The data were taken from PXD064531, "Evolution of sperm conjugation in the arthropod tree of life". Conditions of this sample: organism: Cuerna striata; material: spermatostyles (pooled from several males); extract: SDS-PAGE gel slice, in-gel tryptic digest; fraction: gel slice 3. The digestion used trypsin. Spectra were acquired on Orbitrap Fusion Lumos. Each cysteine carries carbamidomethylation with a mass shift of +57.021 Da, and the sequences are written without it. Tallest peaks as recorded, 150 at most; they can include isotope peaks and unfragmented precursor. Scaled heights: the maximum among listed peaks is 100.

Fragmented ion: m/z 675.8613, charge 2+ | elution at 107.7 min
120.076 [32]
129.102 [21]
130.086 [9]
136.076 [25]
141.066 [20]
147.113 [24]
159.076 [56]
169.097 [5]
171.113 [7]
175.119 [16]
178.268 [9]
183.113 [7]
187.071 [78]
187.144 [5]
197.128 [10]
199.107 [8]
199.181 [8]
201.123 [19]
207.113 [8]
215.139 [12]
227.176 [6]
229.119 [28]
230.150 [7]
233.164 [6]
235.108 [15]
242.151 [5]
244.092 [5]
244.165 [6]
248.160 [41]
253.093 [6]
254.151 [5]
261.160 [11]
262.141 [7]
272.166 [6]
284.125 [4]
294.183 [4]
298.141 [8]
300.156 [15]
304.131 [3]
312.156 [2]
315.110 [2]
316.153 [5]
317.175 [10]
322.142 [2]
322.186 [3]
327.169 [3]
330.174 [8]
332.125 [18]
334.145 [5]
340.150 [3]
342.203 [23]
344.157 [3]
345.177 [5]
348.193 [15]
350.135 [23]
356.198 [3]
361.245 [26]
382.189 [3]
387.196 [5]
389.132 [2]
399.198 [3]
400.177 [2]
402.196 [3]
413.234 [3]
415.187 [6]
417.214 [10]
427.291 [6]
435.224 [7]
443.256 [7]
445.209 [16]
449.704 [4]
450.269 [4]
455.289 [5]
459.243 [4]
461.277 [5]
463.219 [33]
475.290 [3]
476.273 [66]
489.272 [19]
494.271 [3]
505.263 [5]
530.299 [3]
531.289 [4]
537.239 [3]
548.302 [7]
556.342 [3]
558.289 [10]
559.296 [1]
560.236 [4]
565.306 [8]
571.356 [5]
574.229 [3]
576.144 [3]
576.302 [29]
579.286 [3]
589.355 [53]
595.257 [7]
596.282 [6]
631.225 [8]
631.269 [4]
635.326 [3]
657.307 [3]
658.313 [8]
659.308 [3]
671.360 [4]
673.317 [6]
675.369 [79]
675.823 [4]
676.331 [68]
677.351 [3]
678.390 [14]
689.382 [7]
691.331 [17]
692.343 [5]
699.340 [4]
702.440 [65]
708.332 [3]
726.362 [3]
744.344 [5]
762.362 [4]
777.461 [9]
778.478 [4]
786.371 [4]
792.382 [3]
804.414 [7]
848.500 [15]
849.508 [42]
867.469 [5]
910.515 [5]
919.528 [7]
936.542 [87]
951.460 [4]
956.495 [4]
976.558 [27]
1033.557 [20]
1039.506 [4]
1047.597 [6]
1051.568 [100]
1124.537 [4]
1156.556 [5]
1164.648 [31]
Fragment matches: 147.113 -> y_1; 248.160 -> y_2; 361.245 -> y_3; 476.273 -> y_4; 589.355 -> y_5; 702.440 -> y_6; 849.508 -> y_7; 936.542 -> y_8; 1051.568 -> y_9; 1164.648 -> y_10; 187.071 -> b_2; 300.156 -> b_3; 415.187 -> b_4; 762.362 -> b_7; 129.102 -> y_1-H2O; 130.086 -> y_1-NH3; 230.150 -> y_2-H2O; 459.243 -> y_4-NH3; 1033.557 -> y_9-H2O; 631.269 -> b_6-H2O; 159.076 -> a_2; 187.144 -> internal-IT-CO; 197.128 -> internal-IT-H2O; 199.181 -> internal-LI-CO; 201.123 -> internal-LD-CO; 207.113 -> internal-SF-CO; 215.139 -> internal-IT; 227.176 -> internal-LI; 229.119 -> internal-LD; 233.164 -> internal-FL-CO; 235.108 -> internal-SF; 261.160 -> internal-FL; 332.125 -> internal-DSF-H2O; 342.203 -> internal-LID; 348.193 -> internal-SFL; 350.135 -> internal-DSF; 455.289 -> internal-LIDI; 461.277 -> internal-SFLI; 463.219 -> internal-LDSF; 489.272 -> internal-FLID
Interpretation: GELDSFLIDITK, 99%
Modifications: none
Elemental formula: C61H99N13O21
Calculated mass: 1349.7078 Da
Precursor mass error: +0.1 ppm
Explained intensity: 56%
Bond coverage: 10 of 11
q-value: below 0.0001
Protein: 6-phosphogluconate dehydrogenase, decarboxylating (g.11512, A0A1B6F0W7)
Residues: 226-237
Residues the ladder does not order: G1-E2